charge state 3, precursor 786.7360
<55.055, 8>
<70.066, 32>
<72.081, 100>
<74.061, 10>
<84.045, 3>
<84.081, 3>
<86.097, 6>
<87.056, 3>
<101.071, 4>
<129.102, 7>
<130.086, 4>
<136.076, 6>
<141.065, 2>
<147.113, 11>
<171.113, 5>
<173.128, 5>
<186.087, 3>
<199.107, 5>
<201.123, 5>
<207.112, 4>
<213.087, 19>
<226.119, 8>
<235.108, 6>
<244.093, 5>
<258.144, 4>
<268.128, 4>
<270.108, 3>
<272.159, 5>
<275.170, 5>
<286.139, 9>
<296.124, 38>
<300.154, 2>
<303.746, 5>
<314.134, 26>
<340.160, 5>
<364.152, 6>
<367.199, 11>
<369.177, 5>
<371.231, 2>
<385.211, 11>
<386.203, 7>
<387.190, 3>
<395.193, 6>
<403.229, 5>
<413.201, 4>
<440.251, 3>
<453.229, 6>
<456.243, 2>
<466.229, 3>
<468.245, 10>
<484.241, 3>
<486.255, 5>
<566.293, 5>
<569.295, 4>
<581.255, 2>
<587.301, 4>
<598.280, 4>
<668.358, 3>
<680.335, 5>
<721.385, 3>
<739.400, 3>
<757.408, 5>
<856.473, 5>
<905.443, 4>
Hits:
#1 TPTSVTVAVPDTVANPQNYQQK - confident
Calculated mass: 2357.1863 Da
Protein: Autotransporter adhesin (Hia) (R53137_KAKDMLNK_00105, A0ABM9MMB5)
Position in protein: 355-376
Organism: Fructobacillus tropaeoli
Stretches of unproven order: T1-P2, V7-A8, P10-N15, P16-Q17
Ions assigned:
| m/z | ion |
|---|---|
| 147.11 | y1 |
| 74.06 | y1++ |
| 275.17 | y2 |
| 403.23 | y3 |
| 566.29 | y4 |
| 680.34 | y5 |
| 905.44 | y7 |
| 453.23 | y7++ |
| 199.11 | b2 |
| 300.15 | b3 |
| 387.19 | b4 |
| 486.26 | b5 |
| 587.30 | b6 |
| 757.41 | b8 |
| 856.47 | b9 |
| 129.10 | y1-H2O |
| 130.09 | y1-NH3 |
| 258.14 | y2-NH3 |
| 386.20 | y3-NH3 |
| 369.18 | b4-H2O |
| 468.25 | b5-H2O |
| 569.30 | b6-H2O |
| 668.36 | b7-H2O |
| 739.40 | b8-H2O |
| 171.11 | a2 |
| 272.16 | a3 |
| 173.13 | int. VT-CO |
| 186.09 | int. AN |
| 201.12 | int. VT |
| 213.09 | int. PD |
| 226.12 | int. PQ |
| 268.13 | int. PTS-H2O |
| 286.14 | int. PTS |
| 296.12 | int. PDT-H2O |
| 314.13 | int. PDT |
| 340.16 | int. NPQ |
| 371.23 | int. VTVA |
| 413.20 | int. VPDT |
| 484.24 | int. PDTVA |
| 598.28 | int. PDTVAN |
| 70.07 | P immonium |
| 72.08 | V immonium |
| 84.05 | Q-NH3 immonium |
| 84.08 | K-NH3 immonium |
| 87.06 | N immonium |
| 101.07 | Q immonium |
| 136.08 | Y immonium |

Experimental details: Sample origin: Fructobacillus tropaeoli. The sample: strain: CRL 2034; material: cell-free extract; medium: MRSf; time: 24 h growth; extract: size-exclusion chromatography selenium peak fraction, trypsin digest. The digesting enzyme was trypsin. Acquisition: HCD on Q Exactive HF.